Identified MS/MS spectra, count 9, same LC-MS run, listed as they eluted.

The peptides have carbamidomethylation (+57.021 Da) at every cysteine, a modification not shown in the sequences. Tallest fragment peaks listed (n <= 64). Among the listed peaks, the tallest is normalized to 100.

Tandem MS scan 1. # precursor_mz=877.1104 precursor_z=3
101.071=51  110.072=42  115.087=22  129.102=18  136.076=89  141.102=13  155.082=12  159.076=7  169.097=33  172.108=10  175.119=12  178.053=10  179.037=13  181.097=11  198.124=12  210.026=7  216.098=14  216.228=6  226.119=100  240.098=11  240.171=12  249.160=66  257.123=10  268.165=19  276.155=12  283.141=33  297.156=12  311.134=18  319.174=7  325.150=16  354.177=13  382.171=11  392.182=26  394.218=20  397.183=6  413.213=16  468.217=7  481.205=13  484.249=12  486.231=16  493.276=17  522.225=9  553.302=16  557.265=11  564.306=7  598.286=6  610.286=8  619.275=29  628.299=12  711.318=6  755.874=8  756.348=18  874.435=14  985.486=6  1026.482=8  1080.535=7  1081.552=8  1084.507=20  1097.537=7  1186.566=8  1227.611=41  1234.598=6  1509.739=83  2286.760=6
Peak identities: 276.155 y2, 413.213 y3, 484.249 y4, 874.435 y8, 1227.611 y11, 1509.739 y14, 159.076 b2, 486.231 b5, 557.265 b6, 628.299 b7, 397.183 b4-H2O, 468.217 b5-H2O, 610.286 b7-H2O, 268.165 internal PAV, 283.141 internal PGQ, 297.156 internal APQ, 354.177 internal QPQ, 493.276 internal PQPAV, 101.071 Q immonium, 110.072 H immonium
Ranked matches:
1. ASQQAAAPQPAVPGQPQQGSFVAHKE, probability 0.90

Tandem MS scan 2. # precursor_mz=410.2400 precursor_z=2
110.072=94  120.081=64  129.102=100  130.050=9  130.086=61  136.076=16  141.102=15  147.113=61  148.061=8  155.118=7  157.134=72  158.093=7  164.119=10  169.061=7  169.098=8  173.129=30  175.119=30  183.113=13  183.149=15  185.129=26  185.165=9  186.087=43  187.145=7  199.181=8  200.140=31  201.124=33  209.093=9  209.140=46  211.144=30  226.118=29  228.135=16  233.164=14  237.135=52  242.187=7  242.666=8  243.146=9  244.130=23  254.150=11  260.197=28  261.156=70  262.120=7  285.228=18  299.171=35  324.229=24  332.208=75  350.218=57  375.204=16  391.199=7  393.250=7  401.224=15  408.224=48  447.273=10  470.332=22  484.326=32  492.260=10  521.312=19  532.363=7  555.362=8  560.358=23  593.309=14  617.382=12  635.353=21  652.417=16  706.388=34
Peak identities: 147.113 y1, 261.156 y2, 408.224 y3, 521.312 y4, 635.353 y5, 706.388 y6, 185.129 b2, 299.171 b3, 129.102 y1-H2O, 130.086 y1-NH3, 243.146 y2-H2O, 244.130 y2-NH3, 391.199 y3-NH3, 157.134 a2, 375.204 internal NLF, 120.081 F immonium
Ranked matches:
1. IANLFNK, probability 0.99

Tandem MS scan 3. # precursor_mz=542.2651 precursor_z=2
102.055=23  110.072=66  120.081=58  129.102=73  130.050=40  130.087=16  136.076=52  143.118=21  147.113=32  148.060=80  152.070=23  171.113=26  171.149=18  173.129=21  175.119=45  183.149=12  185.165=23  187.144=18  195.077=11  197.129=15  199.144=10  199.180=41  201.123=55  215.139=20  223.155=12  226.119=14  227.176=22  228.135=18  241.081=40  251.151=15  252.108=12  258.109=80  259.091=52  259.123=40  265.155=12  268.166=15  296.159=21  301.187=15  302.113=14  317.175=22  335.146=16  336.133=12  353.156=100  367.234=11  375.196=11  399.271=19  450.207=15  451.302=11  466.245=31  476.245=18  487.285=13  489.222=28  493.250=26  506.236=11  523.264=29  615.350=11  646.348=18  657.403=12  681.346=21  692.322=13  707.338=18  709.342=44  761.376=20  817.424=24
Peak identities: 148.060 y1, 353.156 b3, 466.245 b4, 523.264 b5, 709.342 b6, 130.050 y1-H2O, 258.109 y2-H2O, 259.091 y2-NH3, 335.146 b3-H2O, 336.133 b3-NH3, 506.236 b5-NH3, 692.322 b6-NH3, 681.346 a6, 102.055 E immonium, 110.072 H immonium
Ranked matches:
1. TNHIGWVQE, probability 0.99

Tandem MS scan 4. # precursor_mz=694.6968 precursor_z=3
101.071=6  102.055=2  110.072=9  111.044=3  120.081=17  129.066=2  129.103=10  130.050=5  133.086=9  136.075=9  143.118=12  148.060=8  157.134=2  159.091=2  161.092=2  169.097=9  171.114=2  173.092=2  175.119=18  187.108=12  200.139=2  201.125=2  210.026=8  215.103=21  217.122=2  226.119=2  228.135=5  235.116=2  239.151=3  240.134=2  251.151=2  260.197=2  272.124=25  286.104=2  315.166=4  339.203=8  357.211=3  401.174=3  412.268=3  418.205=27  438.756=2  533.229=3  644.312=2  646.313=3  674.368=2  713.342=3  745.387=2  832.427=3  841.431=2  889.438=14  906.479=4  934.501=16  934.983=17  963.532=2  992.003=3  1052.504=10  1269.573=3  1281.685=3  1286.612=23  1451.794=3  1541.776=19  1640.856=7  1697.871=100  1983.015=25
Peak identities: 175.119 y1, 418.205 y3, 533.229 y4, 646.313 y5, 745.387 y6, 832.427 y7, 889.438 y8, 1052.504 y9, 1286.612 y11, 1541.776 y13, 1640.856 y14, 1697.871 y15, 934.501 y17^2, 1983.015 y18, 992.003 y18^2, 215.103 b2, 272.124 b3, 401.174 y3-NH3, 1269.573 y11-NH3, 713.342 y12-NH3^2, 438.756 b9-NH3^2, 187.108 a2, 143.118 internal GL-CO, 171.114 internal GL, 228.135 internal GLG, 357.211 internal GSVL, 412.268 internal GVVR, 102.055 E immonium, 110.072 H immonium, 136.075 Y immonium
Ranked matches:
1. VDGLGVVRPHYGSVLDNER, probability 0.99

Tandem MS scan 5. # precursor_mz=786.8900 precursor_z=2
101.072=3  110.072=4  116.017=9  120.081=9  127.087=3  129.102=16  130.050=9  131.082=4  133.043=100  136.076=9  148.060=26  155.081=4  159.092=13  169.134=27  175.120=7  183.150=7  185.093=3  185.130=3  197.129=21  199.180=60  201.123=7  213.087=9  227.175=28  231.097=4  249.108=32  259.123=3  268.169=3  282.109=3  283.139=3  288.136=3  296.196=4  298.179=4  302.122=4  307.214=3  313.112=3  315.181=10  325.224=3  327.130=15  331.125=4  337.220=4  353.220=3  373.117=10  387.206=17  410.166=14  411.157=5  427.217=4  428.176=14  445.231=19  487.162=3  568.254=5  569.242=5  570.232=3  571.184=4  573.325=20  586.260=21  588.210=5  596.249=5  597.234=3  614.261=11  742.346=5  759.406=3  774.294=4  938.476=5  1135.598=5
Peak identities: 148.060 y1, 249.108 y2, 445.231 y4, 573.325 y5, 759.406 y6, 227.175 b2, 387.206 b3, 130.050 y1-H2O, 231.097 y2-H2O, 427.217 y4-H2O, 199.180 a2, 313.112 internal DNT-H2O, 325.224 internal KPV, 327.130 internal PDN, 331.125 internal DNT, 373.117 internal CPD, 428.176 internal PDNT, 487.162 internal CPDN, 133.043 C(cam) immonium, 159.092 W immonium
Ranked matches:
1. LLCPDNTWKPVTE, probability 0.99

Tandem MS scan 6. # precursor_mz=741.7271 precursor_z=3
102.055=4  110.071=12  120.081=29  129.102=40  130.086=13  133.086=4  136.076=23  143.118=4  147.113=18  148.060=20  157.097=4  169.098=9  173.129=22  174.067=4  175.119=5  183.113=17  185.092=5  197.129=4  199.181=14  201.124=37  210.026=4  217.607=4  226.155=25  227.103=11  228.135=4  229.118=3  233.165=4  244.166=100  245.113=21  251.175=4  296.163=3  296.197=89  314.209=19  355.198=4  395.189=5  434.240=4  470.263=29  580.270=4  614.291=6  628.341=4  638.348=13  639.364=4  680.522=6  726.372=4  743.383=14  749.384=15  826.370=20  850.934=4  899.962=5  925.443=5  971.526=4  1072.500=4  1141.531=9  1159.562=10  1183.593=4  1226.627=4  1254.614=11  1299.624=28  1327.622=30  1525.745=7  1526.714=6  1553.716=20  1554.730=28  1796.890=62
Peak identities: 147.113 y1, 244.166 y2, 470.263 y4, 638.348 y6, 971.526 y9, 1183.593 y11, 749.384 y14^2, 1796.890 y17, 201.124 b2, 314.209 b3, 129.102 y1-H2O, 130.086 y1-NH3, 226.155 y2-H2O, 355.198 y3-H2O, 183.113 b2-H2O, 296.197 b3-H2O, 173.129 a2, 157.097 internal PS-CO, 169.098 internal PA, 185.092 internal PS, 227.103 internal PE, 614.291 internal PSDTGR, 102.055 E immonium, 120.081 F immonium
Ranked matches:
1. LSLLPSDTGRPDVFSPAPEPK, probability 0.99

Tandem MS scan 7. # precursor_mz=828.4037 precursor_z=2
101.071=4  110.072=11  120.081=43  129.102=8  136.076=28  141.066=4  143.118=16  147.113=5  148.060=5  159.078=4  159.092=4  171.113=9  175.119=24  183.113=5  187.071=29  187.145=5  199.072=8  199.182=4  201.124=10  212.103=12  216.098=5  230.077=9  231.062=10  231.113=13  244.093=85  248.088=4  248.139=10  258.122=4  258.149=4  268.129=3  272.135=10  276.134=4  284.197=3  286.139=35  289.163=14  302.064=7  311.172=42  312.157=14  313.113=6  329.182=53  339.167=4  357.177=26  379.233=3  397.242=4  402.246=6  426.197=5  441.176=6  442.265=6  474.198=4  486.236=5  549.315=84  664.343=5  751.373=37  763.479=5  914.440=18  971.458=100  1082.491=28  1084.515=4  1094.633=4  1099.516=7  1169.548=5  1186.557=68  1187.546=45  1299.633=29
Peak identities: 175.119 y1, 289.163 y2, 402.246 y3, 549.315 y4, 664.343 y5, 751.373 y6, 914.440 y7, 971.458 y8, 486.236 y8^2, 1099.516 y9, 1186.557 y10, 1299.633 y11, 187.071 b2, 244.093 b3, 357.177 b4, 272.135 y2-NH3, 1082.491 y9-NH3, 339.167 b4-H2O, 159.078 a2, 216.098 a3, 329.182 a4, 143.118 internal GL-CO, 171.113 internal GL, 183.113 internal LS-H2O, 201.124 internal LS, 284.197 internal GLL, 286.139 internal DGL, 442.265 internal LLSQ, 101.071 Q immonium, 120.081 F immonium, 136.076 Y immonium
Ranked matches:
1. ADGLLSQGYSDFINR, probability 0.99

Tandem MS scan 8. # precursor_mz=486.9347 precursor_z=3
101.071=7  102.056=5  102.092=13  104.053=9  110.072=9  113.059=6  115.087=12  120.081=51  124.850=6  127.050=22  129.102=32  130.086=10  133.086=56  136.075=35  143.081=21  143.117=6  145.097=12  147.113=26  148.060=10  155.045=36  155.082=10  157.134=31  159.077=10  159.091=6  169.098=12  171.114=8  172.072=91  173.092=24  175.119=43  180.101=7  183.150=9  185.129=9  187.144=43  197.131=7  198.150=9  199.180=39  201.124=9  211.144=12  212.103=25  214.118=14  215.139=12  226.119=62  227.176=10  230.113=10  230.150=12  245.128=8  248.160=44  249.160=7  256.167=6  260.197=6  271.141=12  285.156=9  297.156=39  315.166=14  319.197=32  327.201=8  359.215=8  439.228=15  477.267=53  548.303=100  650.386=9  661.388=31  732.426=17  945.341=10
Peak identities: 147.113 y1, 248.160 y2, 319.197 y3, 477.267 y5, 548.303 y6, 661.388 y7, 732.426 y8, 172.072 b2, 271.141 b3, 129.102 y1-H2O, 130.086 y1-NH3, 230.150 y2-H2O, 155.045 b2-NH3, 212.103 internal ASA-H2O, 214.118 internal AAA, 230.113 internal ASA, 256.167 internal AAL, 285.156 internal NVA, 315.166 internal ATAA, 327.201 internal AAAL
Ranked matches:
1. GNVATAAAAALASAATK, probability 0.99

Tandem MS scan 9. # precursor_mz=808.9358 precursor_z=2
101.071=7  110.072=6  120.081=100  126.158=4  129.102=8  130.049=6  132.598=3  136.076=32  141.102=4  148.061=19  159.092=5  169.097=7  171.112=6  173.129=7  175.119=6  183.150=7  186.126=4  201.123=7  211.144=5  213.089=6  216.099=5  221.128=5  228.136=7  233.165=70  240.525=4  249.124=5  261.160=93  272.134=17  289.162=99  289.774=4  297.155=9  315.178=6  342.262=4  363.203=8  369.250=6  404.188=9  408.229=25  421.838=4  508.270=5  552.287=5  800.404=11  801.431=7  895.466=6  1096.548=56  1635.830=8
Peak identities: 175.119 y1, 289.162 y2, 404.188 y3, 800.404 y6, 1096.548 y9, 261.160 b2, 408.229 b3, 272.134 y2-NH3, 233.165 a2, 141.102 internal PA-CO, 169.097 internal PA, 183.150 internal LP-CO, 211.144 internal LP, 297.155 internal PAQ, 101.071 Q immonium, 120.081 F immonium, 159.092 W immonium
Ranked matches:
1. LFFLPAQPLWN[Deamidated]NR, probability 0.99

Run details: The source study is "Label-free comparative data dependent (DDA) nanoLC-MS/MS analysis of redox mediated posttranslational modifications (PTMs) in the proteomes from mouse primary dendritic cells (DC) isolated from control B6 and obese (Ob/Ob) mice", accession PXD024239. organism=Mus musculus. The study asks whether obesity and type 2 diabetes-like metabolic conditions increase glycation, glycoxidation and carbonylation of proteins in antigen presenting cells. Dendritic cells were isolated from leptin-deficient Ob/Ob mice and age-matched C57BL/6 controls in biological triplicates, and label-free bottom-up proteomics mapped redox-mediated post-translational modifications. Proteins were cut into peptides with trypsin. MS instrument: Q Exactive HF.